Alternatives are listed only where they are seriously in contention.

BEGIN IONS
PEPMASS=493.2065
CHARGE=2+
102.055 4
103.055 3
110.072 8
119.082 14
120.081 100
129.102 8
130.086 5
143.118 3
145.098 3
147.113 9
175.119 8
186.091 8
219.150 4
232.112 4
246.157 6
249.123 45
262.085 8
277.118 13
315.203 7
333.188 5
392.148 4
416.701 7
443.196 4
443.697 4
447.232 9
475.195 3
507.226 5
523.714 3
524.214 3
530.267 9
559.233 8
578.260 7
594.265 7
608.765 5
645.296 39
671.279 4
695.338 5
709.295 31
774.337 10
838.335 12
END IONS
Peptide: FEDM(ox)NSAR
Confidence: 99%
PTMs: oxidation on M4
Molecular formula: C39H60N12O16S
Monoisotopic mass: 984.3971 Da
Matched intensity: 70%
Cleavages seen: 7 of 7
Protein: Sporulation related domain protein (C7S16_3148, A0AAW9CWW9)
Taxon: Burkholderia thailandensis
Residues the ladder does not order: none
Fragment ions: {"102.055": "Imm-E", "120.081": "Imm-F", "175.119": "y1", "246.157": "y2", "249.123": "a2", "262.085": "int(M(ox)N)", "277.118": "b2", "333.188": "y3", "392.148": "b3", "447.232": "y4", "530.267": "y5-CH4SO", "594.265": "y5", "645.296": "y6-CH4SO", "709.295": "y6", "774.337": "y7-CH4SO", "838.335": "y7"}

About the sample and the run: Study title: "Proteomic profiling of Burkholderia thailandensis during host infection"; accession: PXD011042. Species listed for the study: Homo sapiens and Burkholderia thailandensis. Sample conditions: extract: total lysate (input); fraction: gel band 10. Proteins were subjected to digestion with trypsin. Measurements were performed with Q Exactive as the instrument.